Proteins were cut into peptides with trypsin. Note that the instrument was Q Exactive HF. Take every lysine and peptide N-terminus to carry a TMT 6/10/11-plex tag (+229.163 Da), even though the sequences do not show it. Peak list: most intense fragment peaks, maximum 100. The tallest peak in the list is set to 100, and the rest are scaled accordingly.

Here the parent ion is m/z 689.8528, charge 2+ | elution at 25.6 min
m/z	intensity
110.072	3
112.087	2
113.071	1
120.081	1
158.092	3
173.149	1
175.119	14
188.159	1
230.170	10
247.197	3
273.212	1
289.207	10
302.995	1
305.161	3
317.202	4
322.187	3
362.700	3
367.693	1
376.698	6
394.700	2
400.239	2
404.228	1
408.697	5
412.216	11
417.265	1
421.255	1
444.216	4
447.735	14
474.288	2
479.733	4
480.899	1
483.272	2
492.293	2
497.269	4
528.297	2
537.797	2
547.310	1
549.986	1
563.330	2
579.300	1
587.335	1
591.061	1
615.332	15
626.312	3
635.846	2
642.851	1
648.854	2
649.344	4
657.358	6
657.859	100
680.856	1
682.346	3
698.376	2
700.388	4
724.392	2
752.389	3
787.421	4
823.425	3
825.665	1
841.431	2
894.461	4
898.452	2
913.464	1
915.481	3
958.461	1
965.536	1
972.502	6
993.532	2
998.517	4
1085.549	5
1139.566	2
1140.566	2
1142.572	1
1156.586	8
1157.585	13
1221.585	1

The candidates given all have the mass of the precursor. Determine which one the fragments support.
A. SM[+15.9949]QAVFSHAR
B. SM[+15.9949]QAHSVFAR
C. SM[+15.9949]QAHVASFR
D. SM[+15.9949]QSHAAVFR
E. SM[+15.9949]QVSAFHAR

SM[+15.9949]QSHAAVFR, listed as D. The b and y ion matches total 4 for A, 6 for B, 5 for C, 13 for D and 4 for E.

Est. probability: 99%
Peak labels:
- 110.072: H immonium
- 112.087: R-NH3 immonium
- 120.081: F immonium
- 158.092: y1-NH3
- 175.119: y1
- 230.170: intact tag
- 289.207: a1
- 305.161: y2-NH3
- 317.202: b1
- 322.187: y2
- 400.239: b2-CH4SO
- 404.228: y3-NH3
- 408.697: b5(2+)
- 421.255: y3
- 444.216: b6(2+)
- 479.733: b7(2+)
- 492.293: y4
- 528.297: b3-CH4SO
- 563.330: y5
- 615.332: b4-CH4SO
- 657.859: precursor-CH4SO(2+)
- 680.856: precursor-H2O(2+)
- 700.388: y6
- 752.389: b5-CH4SO
- 787.421: y7
- 823.425: b6-CH4SO
- 894.461: b7-CH4SO
- 898.452: y8-NH3
- 915.481: y8
- 958.461: b7
- 993.532: b8-CH4SO
- 998.517: y9-CH4SO